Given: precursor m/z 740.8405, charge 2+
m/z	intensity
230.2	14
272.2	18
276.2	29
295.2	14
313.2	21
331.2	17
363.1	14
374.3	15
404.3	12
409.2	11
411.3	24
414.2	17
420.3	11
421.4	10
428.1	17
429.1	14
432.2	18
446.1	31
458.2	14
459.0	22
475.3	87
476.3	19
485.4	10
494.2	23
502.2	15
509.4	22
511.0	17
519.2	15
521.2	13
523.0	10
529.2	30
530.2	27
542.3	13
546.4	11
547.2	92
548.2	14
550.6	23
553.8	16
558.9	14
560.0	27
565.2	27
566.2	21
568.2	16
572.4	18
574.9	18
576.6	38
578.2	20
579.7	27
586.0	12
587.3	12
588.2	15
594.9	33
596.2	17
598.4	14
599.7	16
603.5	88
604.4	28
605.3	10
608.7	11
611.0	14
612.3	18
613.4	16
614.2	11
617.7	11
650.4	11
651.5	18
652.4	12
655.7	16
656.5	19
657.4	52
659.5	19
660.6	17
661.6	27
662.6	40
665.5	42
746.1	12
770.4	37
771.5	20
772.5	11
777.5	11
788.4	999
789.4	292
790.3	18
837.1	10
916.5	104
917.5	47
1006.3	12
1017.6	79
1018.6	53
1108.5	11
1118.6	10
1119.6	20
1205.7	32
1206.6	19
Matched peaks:
y4	475.3
y5	604.4
y7	788.4
y8	916.5
y8++	459.0
y9	1017.6
y9++	509.4
y10++	560.0
y11	1205.7
y11++	603.5
b2	276.2
b5	565.2
y7-H2O	770.4
b4-H2O	446.1
b5-H2O	547.2
y4 13C	476.3
b5-H2O 13C	548.2
y5 13C	605.3
y7-H2O 13C	771.5
y7 13C	789.4
y8 13C	917.5
y9 13C	1018.6
y11 13C	1206.6
Peptide: DC[Carbamidomethyl]STTKPSETAQR
Match confidence: 99%
Elemental formula: C57H97N19O25S
Error: +2.8 ppm
Intensity explained: 64%
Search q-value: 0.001
Protein's organism: Bdellovibrio bacteriovorus
Neutral mass: 1479.666 Da

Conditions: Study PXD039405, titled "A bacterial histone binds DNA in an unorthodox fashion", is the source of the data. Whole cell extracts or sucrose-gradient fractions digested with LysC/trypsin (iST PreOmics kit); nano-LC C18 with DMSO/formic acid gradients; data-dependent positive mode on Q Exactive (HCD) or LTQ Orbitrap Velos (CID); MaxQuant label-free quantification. Sample details: organism: Bdellovibrio bacteriovorus; material: cells; extract: sucrose gradient top fraction (soluble cytosolic proteins); method: LTQ Orbitrap Velos, CID, 120 min stepped gradient. Protease used: trypsin. Fragmentation was carried out by CID. Fragments were measured at unit resolution, so match them within 0.5 m/z.